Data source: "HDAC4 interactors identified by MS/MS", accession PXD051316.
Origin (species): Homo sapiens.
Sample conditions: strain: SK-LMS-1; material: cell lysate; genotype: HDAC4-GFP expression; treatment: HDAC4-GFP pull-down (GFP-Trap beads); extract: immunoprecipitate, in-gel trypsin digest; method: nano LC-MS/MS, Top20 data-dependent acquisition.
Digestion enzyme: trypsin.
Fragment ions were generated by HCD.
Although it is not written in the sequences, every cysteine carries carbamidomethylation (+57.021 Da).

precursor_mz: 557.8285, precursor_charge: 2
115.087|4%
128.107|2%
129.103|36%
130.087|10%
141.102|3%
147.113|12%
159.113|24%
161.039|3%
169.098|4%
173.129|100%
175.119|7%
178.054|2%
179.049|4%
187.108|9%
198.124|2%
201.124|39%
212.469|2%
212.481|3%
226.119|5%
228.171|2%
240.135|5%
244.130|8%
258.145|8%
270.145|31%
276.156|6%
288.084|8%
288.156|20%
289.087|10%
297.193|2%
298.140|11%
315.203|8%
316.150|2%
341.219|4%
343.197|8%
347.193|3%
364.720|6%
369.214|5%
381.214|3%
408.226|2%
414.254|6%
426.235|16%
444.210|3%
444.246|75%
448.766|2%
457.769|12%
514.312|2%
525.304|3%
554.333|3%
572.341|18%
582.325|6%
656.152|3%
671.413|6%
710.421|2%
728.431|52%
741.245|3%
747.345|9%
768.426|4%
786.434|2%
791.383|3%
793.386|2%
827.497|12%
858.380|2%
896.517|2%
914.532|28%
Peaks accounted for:
147.11 y1 +K
276.16 y2 +E
347.19 y3 +A
572.34 y5 +KP
728.43 y7 +GV
364.72 y7++
827.50 y8 +V
414.25 y8++
914.53 y9 +S
457.77 y9++
514.31 y10++ +L
201.12 b2 +SL
288.16 b3 +S
444.25 b5 +VG
671.41 b7 +VK
129.10 y1-H2O
130.09 y1-NH3
258.15 y2-H2O
554.33 y5-H2O
710.42 y7-H2O
896.52 y9-H2O
448.77 y9-H2O++
270.15 b3-H2O
369.21 b4-H2O
426.24 b5-H2O
525.30 b6-H2O
173.13 a2
141.10 int. PA-CO
159.11 int. SV-CO
169.10 int. PA
187.11 int. SV
226.12 int. SVG-H2O
228.17 int. VK
244.13 int. SVG
297.19 int. KPA
298.14 int. PAE
343.20 int. SVGV
Possible sequences:
1. SLSVGVKPAEK - confident
Mods: none | Theoretical neutral mass: 1113.6394 Da | Error: +2.8 ppm | Explained intensity: 85% | Cleavages seen: 10 of 10 | Protein: Histone deacetylase 4 (HDAC4, P56524) | Taxon: Homo sapiens | Observed mass: 1113.642 Da | Residues the ladder does not order: none